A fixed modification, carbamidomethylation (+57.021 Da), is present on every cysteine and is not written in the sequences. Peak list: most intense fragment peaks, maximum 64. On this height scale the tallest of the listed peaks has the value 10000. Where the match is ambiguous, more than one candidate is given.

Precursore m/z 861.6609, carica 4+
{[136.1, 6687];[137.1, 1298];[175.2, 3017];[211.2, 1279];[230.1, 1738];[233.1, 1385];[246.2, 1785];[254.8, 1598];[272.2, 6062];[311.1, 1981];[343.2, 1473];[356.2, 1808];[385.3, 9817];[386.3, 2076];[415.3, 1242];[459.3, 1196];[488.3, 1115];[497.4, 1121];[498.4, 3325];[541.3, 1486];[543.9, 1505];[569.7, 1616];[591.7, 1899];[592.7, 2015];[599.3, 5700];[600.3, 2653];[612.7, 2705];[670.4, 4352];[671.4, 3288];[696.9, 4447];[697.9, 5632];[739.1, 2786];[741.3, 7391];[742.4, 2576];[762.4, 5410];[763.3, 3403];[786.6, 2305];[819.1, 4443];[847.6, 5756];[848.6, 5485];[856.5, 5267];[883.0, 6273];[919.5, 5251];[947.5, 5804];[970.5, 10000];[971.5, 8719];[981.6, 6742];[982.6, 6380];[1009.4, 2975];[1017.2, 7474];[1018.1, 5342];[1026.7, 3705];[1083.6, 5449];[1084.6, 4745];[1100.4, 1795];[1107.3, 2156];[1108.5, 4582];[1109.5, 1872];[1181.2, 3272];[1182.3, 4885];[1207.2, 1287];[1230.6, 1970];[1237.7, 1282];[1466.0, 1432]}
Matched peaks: 175.2 [y1]; 272.2 [y2]; 385.3 [y3]; 498.4 [y4]; 599.3 [y5]; 670.4 [y6]; 741.3 [y7]; 856.5 [y8]; 970.5 [y9]; 1083.6 [y10]; 1230.6 [y11]; 1026.7 [y20^2]; 1182.3 [y23^2]; 356.2 [b3]; 541.3 [b8^2]; 591.7 [b9^2]; 696.9 [b11^2]; 762.4 [b12^2]; 819.1 [b13^2]; 847.6 [b14^2]; 883.0 [b15^2]; 612.7 [b16^3]; 1107.3 [b20^2]; 1181.2 [b21^2]; 1237.7 [b22^2]; 981.6 [b18-H2O^2 or y27^3]; 136.1 [imm(Y)]; 386.3 [y3+i]; 600.3 [y5+i]; 742.4 [y7+i]; 1084.6 [y10+i]
Peptide call: AFHM[Oxidation]DYYHTPLMIGAAGSAYM[Oxidation]INDAATILPR (0.98)
Mods: oxidation on M4 and oxidation on M21; Molecular formula: C154H231N39O45S3; Calculated monoisotopic mass: 3442.6148 Da; Mass error: -0.1 ppm; Matched intensity: 58%; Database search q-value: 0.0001; Protein match: Vitellogenin 7 precursor (vtg7, A3KMS4); Observed mass: 3442.614 Da; Order not shown by the fragments: A1-H3, M4-H8, P10-L11, G17-Y20

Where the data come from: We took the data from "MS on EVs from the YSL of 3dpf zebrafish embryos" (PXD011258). The sample under study is from Danio rerio. Protein digestion was performed with trypsin. Precursors were fragmented using HCD; instrument: LTQ Orbitrap. Fragment m/z values are accurate only to about 0.5.